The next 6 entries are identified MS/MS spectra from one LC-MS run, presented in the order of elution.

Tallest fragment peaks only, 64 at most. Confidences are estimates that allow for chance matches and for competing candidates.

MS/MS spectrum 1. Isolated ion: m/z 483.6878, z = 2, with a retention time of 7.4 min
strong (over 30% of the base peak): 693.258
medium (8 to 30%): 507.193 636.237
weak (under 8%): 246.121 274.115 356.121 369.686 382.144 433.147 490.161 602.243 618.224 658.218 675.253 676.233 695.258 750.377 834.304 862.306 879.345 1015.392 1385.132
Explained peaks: 246.121 a2 | 274.115 b2 | 433.147 y3-NH3 | 490.161 y4-NH3 | 507.193 y4 | 618.224 y5-H2O | 636.237 y5 | 675.253 y6-H2O | 676.233 y6-NH3 | 693.258 y6 | 862.306 y7-NH3 | 879.345 y7
First choice: SWGEGC[+57.0215]DR
Certainty: 0.99
Precursor mass error: -5.3 ppm; Share of listed intensity explained: 90%; Protein: Prothrombin (F2, P00735); Position in protein: 592-599; Peptide ends: one end was not made by the enzyme; Order not shown by the fragments: G5-R8

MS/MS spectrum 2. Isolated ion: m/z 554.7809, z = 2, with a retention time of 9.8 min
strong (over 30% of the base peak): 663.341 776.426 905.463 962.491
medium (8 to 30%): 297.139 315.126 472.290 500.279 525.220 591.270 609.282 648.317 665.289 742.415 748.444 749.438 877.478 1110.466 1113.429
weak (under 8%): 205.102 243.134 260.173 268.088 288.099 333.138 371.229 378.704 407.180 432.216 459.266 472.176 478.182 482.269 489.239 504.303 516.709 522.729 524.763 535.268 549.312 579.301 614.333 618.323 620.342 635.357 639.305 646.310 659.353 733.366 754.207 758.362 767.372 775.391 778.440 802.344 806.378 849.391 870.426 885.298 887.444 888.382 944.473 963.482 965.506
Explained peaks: 243.134 int. IE | 315.126 y3-H2O | 333.138 y3 | 482.269 b5-H2O | 500.279 b5 | 591.270 y5-H2O | 609.282 y5 | 646.310 b6-NH3 | 663.341 b6 | 776.426 b7 | 887.444 b8-H2O | 905.463 b8 | 944.473 b9-H2O | 962.491 b9
First choice: KGSQVYIEGQ
Certainty: 0.98
Precursor mass error: -7.9 ppm; Share of listed intensity explained: 56%; Peptide ends: one end was not made by the enzyme; Order not shown by the fragments: K1-V5

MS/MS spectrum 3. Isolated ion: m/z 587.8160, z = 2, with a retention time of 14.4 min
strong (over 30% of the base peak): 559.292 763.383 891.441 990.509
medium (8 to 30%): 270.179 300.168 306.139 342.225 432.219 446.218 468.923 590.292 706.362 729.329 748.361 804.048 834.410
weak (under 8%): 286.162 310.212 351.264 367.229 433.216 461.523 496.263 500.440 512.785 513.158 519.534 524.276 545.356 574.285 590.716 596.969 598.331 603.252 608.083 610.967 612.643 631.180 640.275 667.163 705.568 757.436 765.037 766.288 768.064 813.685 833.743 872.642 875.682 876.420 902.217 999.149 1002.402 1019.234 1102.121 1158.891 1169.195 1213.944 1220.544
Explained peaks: 270.179 int. LVG | 559.292 y6 | 598.331 b7-H2O | 706.362 y7 | 763.383 y8 | 891.441 y10 | 990.509 y11
First choice: ALVGAGFGAAGQR
Certainty: 0.99
Precursor mass error: -6.8 ppm; Share of listed intensity explained: 61%; Peptide ends: one end was not made by the enzyme; Order not shown by the fragments: A1-L2, G4-A5, G8-R13

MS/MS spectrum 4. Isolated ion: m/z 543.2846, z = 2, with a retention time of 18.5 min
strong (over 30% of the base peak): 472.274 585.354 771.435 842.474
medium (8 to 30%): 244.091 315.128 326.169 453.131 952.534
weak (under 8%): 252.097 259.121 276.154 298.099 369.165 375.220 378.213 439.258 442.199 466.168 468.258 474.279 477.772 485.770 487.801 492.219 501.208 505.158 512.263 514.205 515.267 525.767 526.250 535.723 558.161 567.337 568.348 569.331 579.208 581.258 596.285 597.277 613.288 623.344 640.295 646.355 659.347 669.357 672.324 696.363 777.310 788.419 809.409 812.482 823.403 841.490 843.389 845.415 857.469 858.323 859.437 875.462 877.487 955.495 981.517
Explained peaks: 244.091 b2 | 276.154 y2 | 298.099 b3-NH3 | 315.128 b3 | 326.169 int. PVE | 375.220 y3 | 468.258 int. AWLP | 472.274 y4 | 485.770 y8 2+ | 501.208 b4 | 585.354 y5 | 596.285 b5-H2O | 771.435 y6 | 842.474 y7
First choice: DQAWLPVEK
Certainty: 0.99
Precursor mass error: -0.6 ppm; Share of listed intensity explained: 70%; Peptide ends: one end was not made by the enzyme; Order not shown by the fragments: E8-K9

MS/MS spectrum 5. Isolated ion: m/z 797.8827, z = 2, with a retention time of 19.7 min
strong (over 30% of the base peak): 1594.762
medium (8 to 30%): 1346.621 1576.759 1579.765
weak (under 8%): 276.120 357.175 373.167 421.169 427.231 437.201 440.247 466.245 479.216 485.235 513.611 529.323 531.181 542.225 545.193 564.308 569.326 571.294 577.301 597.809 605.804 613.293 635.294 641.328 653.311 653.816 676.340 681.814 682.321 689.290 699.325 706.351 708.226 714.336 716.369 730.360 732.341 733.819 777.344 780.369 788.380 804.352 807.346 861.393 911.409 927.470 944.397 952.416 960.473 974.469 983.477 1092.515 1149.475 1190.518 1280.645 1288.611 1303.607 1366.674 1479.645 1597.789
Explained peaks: 427.231 y4 | 466.245 y5-H2O | 613.293 y6 | 635.294 b5 | 653.311 b11 2+ | 681.814 b12 2+ | 682.321 b12 2+ M+1 | 714.336 y7 | 716.369 b6-H2O | 732.341 b13 2+ | 861.393 y8 | 960.473 y9 | 1190.518 y11 | 1303.607 y12 | 1594.762 prec
First choice: KYIDDVFTEGHGTL
Certainty: 0.90
Precursor mass error: -10.4 ppm; Share of listed intensity explained: 49%; Peptide ends: one end was not made by the enzyme; Order not shown by the fragments: K1-Y2, E9-G10

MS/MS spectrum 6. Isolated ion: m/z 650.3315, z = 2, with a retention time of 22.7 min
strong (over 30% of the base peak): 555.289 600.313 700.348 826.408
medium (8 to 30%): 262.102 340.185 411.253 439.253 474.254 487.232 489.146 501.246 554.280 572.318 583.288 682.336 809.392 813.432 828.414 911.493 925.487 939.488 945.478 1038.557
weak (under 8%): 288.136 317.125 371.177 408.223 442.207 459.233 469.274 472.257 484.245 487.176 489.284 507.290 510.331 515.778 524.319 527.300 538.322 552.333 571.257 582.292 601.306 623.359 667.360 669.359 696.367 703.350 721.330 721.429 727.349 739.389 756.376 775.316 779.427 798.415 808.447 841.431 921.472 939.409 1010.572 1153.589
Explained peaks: 262.102 y2 | 288.136 b3 | 317.125 int. MGQ | 340.185 int. LPE | 439.253 int. PELV | 459.233 a5 | 474.254 y4 | 487.232 b5 | 554.280 int. PELVD | 572.318 a6 | 583.288 b6-NH3 | 600.313 b6 | 682.336 y6-H2O | 700.348 y6 | 798.415 a8 | 813.432 y7 | 826.408 b8 | 911.493 a9 | 939.488 b9 | 1010.572 a10 | 1038.557 b10 | 1153.589 b11
First choice: VMGQALPELVDQ
Certainty: 0.99
Precursor mass error: -4.3 ppm; Share of listed intensity explained: 58%; Peptide ends: one end was not made by the enzyme; Order not shown by the fragments: V1-G3, Q4-A5, P7-E8

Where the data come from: enzyme=trypsin. Source instrument: timsTOF Pro.